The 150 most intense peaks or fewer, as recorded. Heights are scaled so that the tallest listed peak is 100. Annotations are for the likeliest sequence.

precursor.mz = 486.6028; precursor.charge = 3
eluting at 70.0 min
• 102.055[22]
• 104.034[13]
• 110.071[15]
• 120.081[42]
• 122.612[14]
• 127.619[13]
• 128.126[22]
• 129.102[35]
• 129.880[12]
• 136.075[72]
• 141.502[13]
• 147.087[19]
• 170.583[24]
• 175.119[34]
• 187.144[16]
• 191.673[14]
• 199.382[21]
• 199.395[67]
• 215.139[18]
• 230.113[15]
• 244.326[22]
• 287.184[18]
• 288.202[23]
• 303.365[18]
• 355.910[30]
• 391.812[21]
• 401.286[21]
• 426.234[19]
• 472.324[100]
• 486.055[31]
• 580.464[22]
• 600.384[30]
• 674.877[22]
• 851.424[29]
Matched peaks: 102.055 [E immonium], 175.119 [y1], 230.113 [b2], 288.202 [y2], 401.286 [y3], 426.234 [b4-H2O], 472.324 [y4], 600.384 [y5]
Possible sequences:
  TQTLVDEAQALLR: 99%
PTMs: none | Formula: C62H108N18O22 | Precursor error: -1.4 ppm | Explained intensity: 29% | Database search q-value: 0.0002 | From protein: Dolichyl-diphosphooligosaccharide--protein glycosyltransferase subunit 1 (A0A3Q0KK07) | Location: 446-458 | Protein's organism: Schistosoma mansoni | Stretches of unproven order: T1-Q2, T3-A8

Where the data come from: The sample was taken from Schistosoma mansoni. enzyme=trypsin. The peptides were measured on Q Exactive HF.